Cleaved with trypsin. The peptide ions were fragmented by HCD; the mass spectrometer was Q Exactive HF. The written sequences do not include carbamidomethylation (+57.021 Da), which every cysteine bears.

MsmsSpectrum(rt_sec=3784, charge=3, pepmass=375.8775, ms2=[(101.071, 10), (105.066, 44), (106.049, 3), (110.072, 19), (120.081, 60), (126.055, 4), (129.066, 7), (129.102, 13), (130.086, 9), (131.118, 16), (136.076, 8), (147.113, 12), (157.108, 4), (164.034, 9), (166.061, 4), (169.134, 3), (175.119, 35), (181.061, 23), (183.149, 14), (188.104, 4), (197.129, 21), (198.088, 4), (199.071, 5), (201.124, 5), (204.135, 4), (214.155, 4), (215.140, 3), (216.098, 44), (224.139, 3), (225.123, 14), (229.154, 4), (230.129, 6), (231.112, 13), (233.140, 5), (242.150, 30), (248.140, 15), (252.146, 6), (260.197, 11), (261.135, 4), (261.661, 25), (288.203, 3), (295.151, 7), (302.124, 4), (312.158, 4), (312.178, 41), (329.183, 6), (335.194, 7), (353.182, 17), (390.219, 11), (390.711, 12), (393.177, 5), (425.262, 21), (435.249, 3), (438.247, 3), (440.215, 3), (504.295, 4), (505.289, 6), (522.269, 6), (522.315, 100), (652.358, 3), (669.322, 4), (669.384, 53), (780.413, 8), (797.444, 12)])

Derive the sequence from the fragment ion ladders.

Precursor m/z = 375.8775, charge = 3+, neutral mass = 1124.611 Da.

Take water plus a proton (19.018) as the start and read the y series from the C-terminus:
y1 175.119: +156.101 = R
y2 312.178: +137.059 = H
y3 425.262: +113.084 = L/I
y4 522.315: +97.053 = P
y5 669.384: +147.069 = F
y6 797.444: +128.060 = Q
From the last y ion up to MH+: 328.17 = a gap that this step does not resolve

Stepping through the b ions from the N-terminus, beginning from a proton (1.007):
b2 216.098: +215.091 = a gap that could be N + T, or Q + S
b3 329.183: +113.085 = L/I

Partial sequence: [215.091 Da]LQFPLHR. Any L could be I.

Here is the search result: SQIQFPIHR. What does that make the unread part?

215.091: SQ, 215.091 by calculation
Calculated mass 1124.609 Da; observed 1124.611 Da.

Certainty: 99%
Assignments: {"101.071": "Imm-Q", "110.072": "Imm-H", "120.081": "Imm-F", "157.108": "y1-H2O", "175.119": "y1", "188.104": "a2", "198.088": "b2-H2O", "199.071": "b2-NH3", "214.155": "internal QI-CO", "216.098": "b2", "242.150": "internal QI", "261.661": "y4²⁺", "295.151": "y2-NH3", "312.158": "b3-NH3", "312.178": "y2", "329.183": "b3", "335.194": "y5²⁺", "390.711": "y6-NH3²⁺", "425.262": "y3", "440.215": "b4-NH3", "505.289": "y4-NH3", "522.315": "y4", "652.358": "y5-NH3", "669.384": "y5", "780.413": "y6-NH3", "797.444": "y6"}